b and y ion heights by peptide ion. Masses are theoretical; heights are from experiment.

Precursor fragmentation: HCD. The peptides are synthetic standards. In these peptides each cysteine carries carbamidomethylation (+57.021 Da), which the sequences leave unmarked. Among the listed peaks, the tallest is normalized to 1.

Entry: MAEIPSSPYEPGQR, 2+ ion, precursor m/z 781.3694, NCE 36
175.119 (0.06) y1
203.085 (0.46) b2
332.127 (0.68) b3
423.709 (0.02) y7 2+
445.212 (0.02) b4
457.252 (0.42) y4
467.225 (0.01) y8 2+
559.267 (0.02) y10 2+
586.294 (0.04) y5
749.358 (0.05) y6
846.410 (0.23) y7
933.442 (0.08) y8
1020.474 (0.12) y9
1117.527 (1.00) y10
1230.611 (0.03) y11
1359.654 (0.01) y12

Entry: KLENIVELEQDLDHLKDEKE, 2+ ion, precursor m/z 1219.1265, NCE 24
276.155 (0.09) y2
371.229 (0.07) b3
405.198 (0.34) y3
520.225 (0.31) y4
598.356 (0.22) b5
648.320 (0.24) y5
697.424 (0.27) b6
761.404 (0.15) y6
826.467 (0.22) b7
898.463 (0.80) y7
939.551 (0.20) b8
959.518 (0.11) b16 2+
1013.490 (0.11) y8
1017.031 (0.52) b17 2+
1034.016 (0.13) y17 2+
1068.594 (0.18) b9
1081.552 (0.34) b18 2+
1098.537 (0.14) y18 2+
1126.574 (0.27) y9
1145.600 (1.00) b19 2+
1155.079 (0.24) y19 2+
1196.652 (0.09) b10
1241.601 (0.04) y10
1311.679 (0.17) b11
1369.659 (0.04) y11

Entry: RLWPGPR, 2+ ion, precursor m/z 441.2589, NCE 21
175.119 (0.24) y1
270.192 (0.14) b2
426.246 (0.52) y4
456.272 (1.00) b3
610.346 (0.54) b5
612.325 (0.39) y5
707.399 (0.20) b6
725.409 (0.78) y6

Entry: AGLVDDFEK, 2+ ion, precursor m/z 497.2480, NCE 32
129.066 (0.11) b2
147.113 (0.12) y1
242.150 (0.39) b3
276.155 (0.14) y2
341.218 (0.03) b4
376.677 (0.03) y6 2+
423.224 (0.21) y3
433.219 (0.02) y7 2+
538.251 (0.25) y4
653.278 (0.90) y5
752.346 (1.00) y6
865.430 (0.13) y7
922.452 (0.22) y8

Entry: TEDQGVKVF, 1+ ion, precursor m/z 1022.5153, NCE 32
231.098 (0.25) b2
265.155 (0.08) y2
346.124 (0.28) b3
393.250 (0.61) y3
474.183 (0.17) b4
492.318 (0.11) y4
531.205 (0.70) b5
630.273 (0.62) b6
677.398 (0.11) y6
758.368 (0.09) b7
857.436 (1.00) b8

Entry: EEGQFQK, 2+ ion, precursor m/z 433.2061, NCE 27
147.113 (0.48) y1
259.092 (0.04) b2
275.171 (0.17) y2
275.653 (0.02) y4 2+
304.164 (0.08) y5 2+
422.240 (0.68) y3
550.298 (0.08) y4
607.320 (1.00) y5
736.362 (0.10) y6

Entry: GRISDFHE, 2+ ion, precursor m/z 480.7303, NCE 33
148.060 (0.02) y1
214.130 (0.03) b2
285.119 (0.19) y2
374.169 (0.01) y6 2+
407.204 (0.12) b7 2+
414.246 (0.01) b4
432.188 (0.12) y3
529.273 (1.00) b5
634.247 (0.03) y5
676.341 (0.68) b6
747.331 (0.03) y6
813.400 (0.02) b7

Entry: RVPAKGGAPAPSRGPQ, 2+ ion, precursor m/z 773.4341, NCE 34
147.076 (0.06) y1
244.129 (0.33) y2
256.177 (0.40) b2
301.151 (0.20) y3
424.267 (0.08) b4
457.252 (0.07) y4
552.362 (0.14) b5
561.804 (0.12) y12 2+
609.383 (0.15) b6
623.362 (1.00) b13 2+
645.849 (0.30) y14 2+
651.873 (0.25) b14 2+
695.383 (0.09) y15 2+
700.399 (0.39) b15 2+
737.442 (0.21) b8
809.426 (0.44) y8
834.494 (0.07) b9
880.464 (0.08) y9
905.532 (0.44) b10
937.485 (0.12) y10
994.506 (0.37) y11
1089.616 (0.07) b12
1122.601 (0.13) y12
1290.691 (0.96) y14
1389.760 (0.29) y15

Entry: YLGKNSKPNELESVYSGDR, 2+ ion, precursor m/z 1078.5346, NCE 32
175.119 (0.11) y1
277.155 (0.06) b2
434.199 (0.04) y4
576.314 (0.09) b5
597.263 (0.07) y5
663.346 (0.08) b6
783.363 (0.10) y7
791.441 (0.11) b7
912.406 (0.06) y8
940.461 (0.08) y17 2+
997.003 (0.04) y18 2+
1025.490 (0.06) y9
1154.532 (0.04) y10
1268.575 (0.05) y11
1365.628 (1.00) y12
1493.723 (0.06) y13
1580.755 (0.08) y14
1694.798 (0.05) y15
1981.950 (0.04) b18

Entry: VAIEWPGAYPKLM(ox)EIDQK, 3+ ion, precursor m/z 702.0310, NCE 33
147.113 (0.11) y1
171.113 (0.43) b2
275.171 (0.32) y2
284.197 (0.19) b3
390.198 (0.14) y3
413.239 (0.13) b4
503.282 (0.08) y4
510.773 (0.02) y8 2+
559.300 (0.13) y9 2+
599.319 (0.05) b5
632.325 (0.05) y5
640.831 (0.07) y10 2+
676.350 (0.04) y11 2+
696.372 (0.02) b6
704.861 (0.11) y12 2+
753.393 (1.00) b7
846.427 (0.18) y14 2+
892.444 (0.05) y7
910.948 (0.06) y15 2+
967.490 (0.04) y16 2+
1003.009 (0.02) y17 2+
1020.539 (0.02) y8
1117.592 (0.33) y9
1280.656 (0.05) y10
1408.714 (0.03) y12
1505.767 (0.07) y13

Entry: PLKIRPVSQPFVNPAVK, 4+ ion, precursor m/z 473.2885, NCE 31
147.113 (0.04) y1
207.639 (0.04) y4 2+
211.144 (0.06) b2
246.181 (0.06) y2
317.218 (0.03) y3
339.239 (0.01) b3
340.550 (0.02) b9 3+
402.776 (0.02) b7 2+
414.271 (0.28) y4
436.255 (0.06) y8 2+
446.292 (0.06) b8 2+
510.322 (1.00) b9 2+
528.314 (0.18) y5
558.848 (0.12) b10 2+
608.424 (0.01) b5
627.382 (0.28) y6
632.382 (0.12) b11 2+
681.916 (0.02) b12 2+
738.938 (0.01) b13 2+
774.451 (0.04) y7
871.504 (0.02) y8
872.517 (0.01) b16 2+
1019.636 (0.04) b9